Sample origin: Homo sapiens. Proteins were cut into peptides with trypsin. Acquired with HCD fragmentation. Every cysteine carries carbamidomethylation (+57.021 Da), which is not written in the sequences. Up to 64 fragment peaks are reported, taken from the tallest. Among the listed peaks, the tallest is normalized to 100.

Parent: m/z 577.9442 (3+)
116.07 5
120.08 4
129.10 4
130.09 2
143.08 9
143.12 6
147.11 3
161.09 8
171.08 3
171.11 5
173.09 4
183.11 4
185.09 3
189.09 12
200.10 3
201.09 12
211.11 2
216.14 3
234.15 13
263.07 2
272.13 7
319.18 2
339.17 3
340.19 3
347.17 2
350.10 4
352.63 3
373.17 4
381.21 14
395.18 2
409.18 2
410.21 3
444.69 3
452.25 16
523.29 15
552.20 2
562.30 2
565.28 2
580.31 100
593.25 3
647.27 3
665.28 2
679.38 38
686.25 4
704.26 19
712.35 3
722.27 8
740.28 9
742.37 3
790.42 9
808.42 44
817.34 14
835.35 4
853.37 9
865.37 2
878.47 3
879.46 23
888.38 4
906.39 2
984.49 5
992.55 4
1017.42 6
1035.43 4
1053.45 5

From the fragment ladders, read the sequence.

Precursor record: m/z 577.9442 | charge 3+ | neutral mass 1730.811 Da.

The y ladder begins at 19.018 (water plus a proton) and is read from the C-terminus:
y1 147.11: +128.09 = K
y2 234.15: +87.04 = S
y3 381.21: +147.06 = F
y4 452.25: +71.04 = A
y5 523.29: +71.04 = A
y6 580.31: +57.02 = G
y7 679.38: +99.07 = V
y8 808.42: +129.04 = E
y9 879.46: +71.04 = A
y10 992.55: +113.09 = L/I
Whole peptide (MH+) minus the last y ion: 739.27 = a gap that this step does not resolve

We read the b series from the N-terminus, starting from a proton (1.007):
b2 189.09: +188.08 = possibly S + T
b(n) 593.25: +404.16 = a gap that this step does not resolve
b(n) 740.28: +147.03 = M(+15.99)
b(n) 853.37: +113.09 = L/I
b(n) 1053.45: +200.08 = possibly A + E

Result: [188.08 Da][404.16 Da]M[+15.9949]LAEVGAAFSK, incomplete where a mass is shown. L is written for L/I.

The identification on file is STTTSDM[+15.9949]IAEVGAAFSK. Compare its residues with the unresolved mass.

188.08 Da is ST, whose residues add up to 188.080.
404.16 Da is TTSD, whose residues add up to 404.154.
Calculated mass 1730.803 Da; observed 1730.811 Da.

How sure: 99%
What each peak is: 120.08 = immonium F | 129.10 = y1-H2O | 130.09 = y1-NH3 | 143.08 = int(AA) | 147.11 = y1 | 161.09 = a2 | 171.08 = b2-H2O | 173.09 = int(AE-CO) | 189.09 = b2 | 200.10 = int(GAA) | 201.09 = int(AE) | 216.14 = y2-H2O | 234.15 = y2 | 263.07 = int(DM[+15.9949]) | 272.13 = b3-H2O | 340.19 = y7^2+ | 347.17 = int(GAAF) | 350.10 = int(SDM[+15.9949]) | 373.17 = b4-H2O | 381.21 = y3 | 452.25 = y4 | 523.29 = y5 | 562.30 = y6-H2O | 580.31 = y6 | 593.25 = b6 | 679.38 = y7 | 722.27 = b7-H2O | 740.28 = b7 | 790.42 = y8-H2O | 808.42 = y8 | 835.35 = b8-H2O | 853.37 = b8 | 879.46 = y9 | 906.39 = b9-H2O | 992.55 = y10 | 1035.43 = b10-H2O | 1053.45 = b10